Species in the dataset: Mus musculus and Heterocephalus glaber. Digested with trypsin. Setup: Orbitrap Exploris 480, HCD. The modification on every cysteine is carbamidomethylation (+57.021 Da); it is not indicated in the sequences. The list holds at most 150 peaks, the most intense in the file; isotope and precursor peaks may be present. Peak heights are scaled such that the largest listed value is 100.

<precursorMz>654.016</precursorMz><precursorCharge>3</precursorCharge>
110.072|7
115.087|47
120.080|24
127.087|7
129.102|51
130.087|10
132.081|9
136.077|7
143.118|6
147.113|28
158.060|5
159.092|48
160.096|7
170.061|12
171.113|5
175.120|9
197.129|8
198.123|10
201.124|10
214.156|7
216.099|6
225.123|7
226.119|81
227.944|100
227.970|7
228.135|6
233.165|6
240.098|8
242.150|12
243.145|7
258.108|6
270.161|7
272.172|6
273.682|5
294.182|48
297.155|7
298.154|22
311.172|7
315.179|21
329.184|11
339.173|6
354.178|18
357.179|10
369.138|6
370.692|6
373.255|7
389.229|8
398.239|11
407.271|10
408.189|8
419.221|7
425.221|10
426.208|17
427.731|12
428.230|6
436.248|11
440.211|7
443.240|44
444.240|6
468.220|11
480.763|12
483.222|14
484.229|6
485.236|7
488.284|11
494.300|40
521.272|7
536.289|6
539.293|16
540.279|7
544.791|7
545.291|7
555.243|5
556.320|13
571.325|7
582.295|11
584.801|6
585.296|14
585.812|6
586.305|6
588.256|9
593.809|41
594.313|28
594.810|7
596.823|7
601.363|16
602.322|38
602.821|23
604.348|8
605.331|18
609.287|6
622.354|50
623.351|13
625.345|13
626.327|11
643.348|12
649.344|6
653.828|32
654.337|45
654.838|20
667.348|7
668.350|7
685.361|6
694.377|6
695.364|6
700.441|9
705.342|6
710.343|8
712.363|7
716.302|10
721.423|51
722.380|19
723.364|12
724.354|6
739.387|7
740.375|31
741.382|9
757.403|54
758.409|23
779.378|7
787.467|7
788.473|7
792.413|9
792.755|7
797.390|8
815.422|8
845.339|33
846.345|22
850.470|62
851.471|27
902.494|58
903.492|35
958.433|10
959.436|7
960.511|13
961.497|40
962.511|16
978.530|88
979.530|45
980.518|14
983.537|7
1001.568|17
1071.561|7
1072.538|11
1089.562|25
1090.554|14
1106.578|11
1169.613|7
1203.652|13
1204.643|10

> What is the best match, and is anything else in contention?
WKQLSNPQQEVQSIFK
How sure: 99%
Close rivals: nothing close

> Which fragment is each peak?
y1 = 147.113, y2 = 294.182, y3 = 407.271, y4 = 494.300, y5 = 622.354, y6 = 721.423, y7 = 850.470, y8 = 978.530, y9 = 1106.578, y10 = 1203.652, y10++ = 602.322, b2 = 315.179, b3 = 443.240, b4 = 556.320, b5 = 643.348, b6 = 757.403, b7++ = 427.731, y1-H2O = 129.102, y1-NH3 = 130.087, y5-H2O = 604.348, y5-NH3 = 605.331, y8-H2O = 960.511, y8-NH3 = 961.497, y8-H2O++ = 480.763, y9-NH3 = 1089.562, y9-H2O++ = 544.791, y9-NH3++ = 545.291, y10-NH3++ = 593.809, b2-NH3 = 298.154, b3-H2O = 425.221, b3-NH3 = 426.208, b4-NH3 = 539.293, b5-H2O = 625.345, b5-NH3 = 626.327, b6-H2O = 739.387, b6-NH3 = 740.375, b6-NH3++ = 370.692, b7-NH3++ = 419.221, parent++ = 980.518, internal PQ-CO = 198.123, internal LS = 201.124, internal QL-CO = 214.156, internal QS = 216.099, internal PQ = 226.119, internal VQ = 228.135, internal QE-H2O = 240.098, internal QL = 242.150, internal QE = 258.108, internal QLS-H2O = 311.172, internal QLS = 329.184, internal PQQ = 354.178, internal QEV = 357.179, internal NPQQ = 468.220, internal PQQE = 483.222, internal QQEV = 485.236, internal PQQEVQ = 710.343, immonium F = 120.080, immonium W = 159.092, immonium W 13C = 160.096, b7++ 13C = 428.230, b3 13C = 444.240, internal PQQE 13C = 484.229, y10-NH3++ 13C = 594.313, y10-NH3++ 13C2 = 594.810, y10++ 13C = 602.821, b6-NH3 13C = 741.382, b6 13C = 758.409, y7 13C = 851.471, y8 13C = 979.530
Probably mixed in: GHYTEGAELVDSVLDVVR, 3+, precursor 653.67. Ions: y1 = 175.120, y3 = 373.255, y4 = 488.284, y5 = 601.363, b7 = 716.302, y7 = 787.467, b8 = 845.339, y8 = 902.494, y9 = 1001.568